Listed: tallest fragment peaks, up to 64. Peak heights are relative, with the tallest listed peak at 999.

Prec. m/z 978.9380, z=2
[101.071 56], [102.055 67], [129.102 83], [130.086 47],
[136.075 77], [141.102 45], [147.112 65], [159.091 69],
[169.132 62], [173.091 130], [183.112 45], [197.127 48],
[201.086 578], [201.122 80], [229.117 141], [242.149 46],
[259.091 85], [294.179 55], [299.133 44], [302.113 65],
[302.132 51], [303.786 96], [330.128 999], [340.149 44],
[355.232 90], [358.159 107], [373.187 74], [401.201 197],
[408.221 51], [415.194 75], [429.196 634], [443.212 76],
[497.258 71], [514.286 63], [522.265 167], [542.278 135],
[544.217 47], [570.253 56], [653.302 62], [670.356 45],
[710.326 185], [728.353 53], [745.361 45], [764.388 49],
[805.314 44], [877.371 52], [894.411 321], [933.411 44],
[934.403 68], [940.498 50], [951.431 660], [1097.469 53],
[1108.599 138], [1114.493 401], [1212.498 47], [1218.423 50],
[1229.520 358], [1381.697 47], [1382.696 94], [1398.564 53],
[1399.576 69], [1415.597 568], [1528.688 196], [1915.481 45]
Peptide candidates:
1. AEEVIWDYGPSGMNNFK (high)
Mods: none
Elemental formula: C88H125N21O28S
Monoisotopic mass: 1955.8724 Da
Cleavages seen: 14 of 16
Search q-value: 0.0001
Protein match: Hephaestin-like protein isoform X1 (LOC116308768, A0A6P8J5W3)
Location: 396-412
Measured neutral mass: 1955.861 Da
Peptide ends: one end was not made by the enzyme
Residues the ladder does not order: A1-E2, P10-S11
Labelled peaks:
m/z 102.055: Imm-E
m/z 129.102: y1-H2O
m/z 130.086: y1-NH3
m/z 136.075: Imm-Y
m/z 147.112: y1
m/z 159.091: Imm-W
m/z 173.091: a2
m/z 201.086: b2
m/z 201.122: internal EV-CO
m/z 229.117: internal EV
m/z 259.091: internal EE
m/z 294.179: y2
m/z 299.133: internal GPSG
m/z 302.113: internal WD
m/z 302.132: a3
m/z 330.128: b3
m/z 340.149: internal EEV-H2O
m/z 358.159: internal EEV
m/z 401.201: a4
m/z 408.221: y3
m/z 415.194: internal IWD
m/z 429.196: b4
m/z 514.286: a5
m/z 522.265: y4
m/z 542.278: b5
m/z 653.302: y5
m/z 710.326: y6
m/z 728.353: b6
m/z 894.411: y8
m/z 934.403: y9-NH3
m/z 951.431: y9
m/z 1097.469: y10-NH3
m/z 1114.493: y10
m/z 1212.498: y11-NH3
m/z 1229.520: y11
m/z 1398.564: y12-NH3
m/z 1399.576: y12-NH3 13C
m/z 1415.597: y12
m/z 1528.688: y13

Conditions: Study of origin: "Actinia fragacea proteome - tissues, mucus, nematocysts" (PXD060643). Derived from Actinia fragacea. For digestion, trypsin was used. Measured on Q Exactive HF (HCD).